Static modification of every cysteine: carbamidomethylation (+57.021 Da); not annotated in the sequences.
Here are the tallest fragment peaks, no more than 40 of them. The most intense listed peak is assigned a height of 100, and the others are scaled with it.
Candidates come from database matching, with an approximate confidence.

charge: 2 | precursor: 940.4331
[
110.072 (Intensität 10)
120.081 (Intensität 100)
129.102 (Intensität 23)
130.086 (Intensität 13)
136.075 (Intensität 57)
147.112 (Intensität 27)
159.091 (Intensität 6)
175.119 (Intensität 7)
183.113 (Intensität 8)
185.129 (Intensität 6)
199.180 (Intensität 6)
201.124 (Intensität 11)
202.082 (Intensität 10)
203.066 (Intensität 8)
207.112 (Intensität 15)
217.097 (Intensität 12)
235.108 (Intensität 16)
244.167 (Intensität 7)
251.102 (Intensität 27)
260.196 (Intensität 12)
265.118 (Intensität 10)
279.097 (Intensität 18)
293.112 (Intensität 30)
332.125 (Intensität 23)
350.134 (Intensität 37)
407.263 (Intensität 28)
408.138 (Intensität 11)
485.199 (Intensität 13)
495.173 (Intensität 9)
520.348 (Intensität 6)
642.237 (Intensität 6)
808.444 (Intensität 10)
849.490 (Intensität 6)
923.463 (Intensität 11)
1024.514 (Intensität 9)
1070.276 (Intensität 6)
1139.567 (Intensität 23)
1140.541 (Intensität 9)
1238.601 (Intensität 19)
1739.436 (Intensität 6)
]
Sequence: FSDYEVDTDSNSIFLK
Confidence: high, 99%
Chemical formula: C84H122N18O31
Calculated monoisotopic mass: 1878.8523 Da
Intensity explained: 82%
Bonds covered: 9 of 15
Observed mass: 1878.852 Da
Order not shown by the fragments: F1-S2, Y4-E5, D7-D9, S10-S12
Assignments:
120.081 → imm F
136.075 → imm Y
350.134 → b3
293.112 → int(YE)
407.263 → y3
147.112 → y1
251.102 → int(DY-CO)
1139.567 → y10
332.125 → b3-H2O
129.102 → y1-H2O
279.097 → int(DY)
235.108 → b2
207.112 → a2
130.086 → y1-NH3
260.196 → y2
217.097 → b2-H2O
201.124 → int(SI)
408.138 → int(DYE)
265.118 → int(YE-CO)
202.082 → int(SN)
808.444 → y7
495.173 → int(SDYE)
183.113 → int(SI-H2O)
203.066 → int(SD)
642.237 → b5
520.348 → y4

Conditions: The digesting enzyme was trypsin. Mass spectrometer Q Exactive, fragmentation HCD.